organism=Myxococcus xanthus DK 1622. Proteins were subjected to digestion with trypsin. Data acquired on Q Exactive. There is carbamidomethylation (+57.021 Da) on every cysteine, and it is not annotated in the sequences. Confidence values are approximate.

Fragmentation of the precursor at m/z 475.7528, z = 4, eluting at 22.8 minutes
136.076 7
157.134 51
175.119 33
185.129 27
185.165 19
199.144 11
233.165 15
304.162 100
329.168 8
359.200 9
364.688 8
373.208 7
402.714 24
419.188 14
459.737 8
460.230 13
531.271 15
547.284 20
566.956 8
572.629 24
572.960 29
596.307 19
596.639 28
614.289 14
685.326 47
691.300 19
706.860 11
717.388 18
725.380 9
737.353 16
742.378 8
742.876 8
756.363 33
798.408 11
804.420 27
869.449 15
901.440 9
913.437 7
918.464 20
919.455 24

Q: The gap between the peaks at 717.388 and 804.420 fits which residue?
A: Measured gap 87.032 versus residue mass 87.032: a match to serine (S).

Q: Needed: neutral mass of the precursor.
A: Multiplying (m/z − 1.00728) by 4 gives a neutral mass of 1898.982 Da.

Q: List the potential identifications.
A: LALDRNDAINSGLKDER, 99%

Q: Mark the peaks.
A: 304.162: y2 | 157.134: a2 | 175.119: y1 | 572.960: y15^3+i | 596.639: y16^3+i | 185.129: b2 | 804.420: y7 | 402.714: y7^2 | 572.629: y15^3 | 918.464: y8 | 547.284: y4 | 596.307: y16^3 | 717.388: y6 | 869.449: b8 | 419.188: y3 | 798.408: b7 | 359.200: y6^2 | 901.440: y8-NH3 | 459.737: y8^2

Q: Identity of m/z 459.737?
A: The ion y8^2 accounts for m/z 459.737: the last 8 residues (NSGLKDER), charge 2+.

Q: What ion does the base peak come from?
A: Peak m/z 304.162 -> y2: the last 2 residues (ER), charge 1+.

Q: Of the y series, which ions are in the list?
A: y1, y2, y3, y4, y6, y7, y8, y15 and y16.

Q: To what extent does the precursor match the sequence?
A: Theoretical m/z = 475.7525, thus error = +0.6 ppm.